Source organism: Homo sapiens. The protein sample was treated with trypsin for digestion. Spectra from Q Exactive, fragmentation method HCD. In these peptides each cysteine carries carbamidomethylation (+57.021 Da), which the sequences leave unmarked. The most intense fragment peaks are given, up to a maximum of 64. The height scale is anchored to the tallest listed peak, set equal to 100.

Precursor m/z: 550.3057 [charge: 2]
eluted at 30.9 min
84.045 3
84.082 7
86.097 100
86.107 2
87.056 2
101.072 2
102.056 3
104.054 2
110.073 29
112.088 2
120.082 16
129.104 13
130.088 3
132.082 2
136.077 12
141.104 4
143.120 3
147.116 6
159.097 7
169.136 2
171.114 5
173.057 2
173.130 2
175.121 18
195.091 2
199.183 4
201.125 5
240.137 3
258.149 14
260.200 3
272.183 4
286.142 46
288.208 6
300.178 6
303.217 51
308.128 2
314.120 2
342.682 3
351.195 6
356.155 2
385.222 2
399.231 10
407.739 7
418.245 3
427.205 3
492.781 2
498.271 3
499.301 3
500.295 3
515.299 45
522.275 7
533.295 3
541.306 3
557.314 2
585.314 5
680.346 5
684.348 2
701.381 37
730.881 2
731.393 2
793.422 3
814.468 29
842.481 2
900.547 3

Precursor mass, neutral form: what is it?
1098.597 Da, from (m/z − 1.00728) × 2.

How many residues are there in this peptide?
9 residues long.

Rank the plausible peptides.
DGILWPDKR 99%

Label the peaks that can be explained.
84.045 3 unknown
84.082 7 K-NH3 immonium
86.097 100 L/I immonium
86.107 2 unknown
87.056 2 unknown
101.072 2 unknown
102.056 3 unknown
104.054 2 unknown
110.073 29 unknown
112.088 2 R-NH3 immonium
120.082 16 unknown
129.104 13 unknown
130.088 3 unknown
132.082 2 unknown
136.077 12 unknown
141.104 4 unknown
143.120 3 int. GI-CO
147.116 6 unknown
159.097 7 unknown
169.136 2 unknown
171.114 5 int. GI
173.057 2 b2
173.130 2 unknown
175.121 18 y1
195.091 2 unknown
199.183 4 unknown
201.125 5 unknown
240.137 3 unknown
258.149 14 unknown
260.200 3 unknown
272.183 4 unknown
286.142 46 b3
288.208 6 unknown
300.178 6 unknown
303.217 51 y2
308.128 2 unknown
314.120 2 unknown
342.682 3 y5-NH3 2+
351.195 6 y5 2+
356.155 2 unknown
385.222 2 unknown
399.231 10 b4
407.739 7 y6 2+
418.245 3 y3
427.205 3 unknown
492.781 2 unknown
498.271 3 y4-NH3
499.301 3 unknown
500.295 3 unknown
515.299 45 y4
522.275 7 unknown
533.295 3 unknown
541.306 3 precursor-H2O 2+
557.314 2 a5
585.314 5 b5
680.346 5 unknown
684.348 2 y5-NH3
701.381 37 y5
730.881 2 unknown
731.393 2 unknown
793.422 3 unknown
814.468 29 y6
842.481 2 unknown
900.547 3 unknown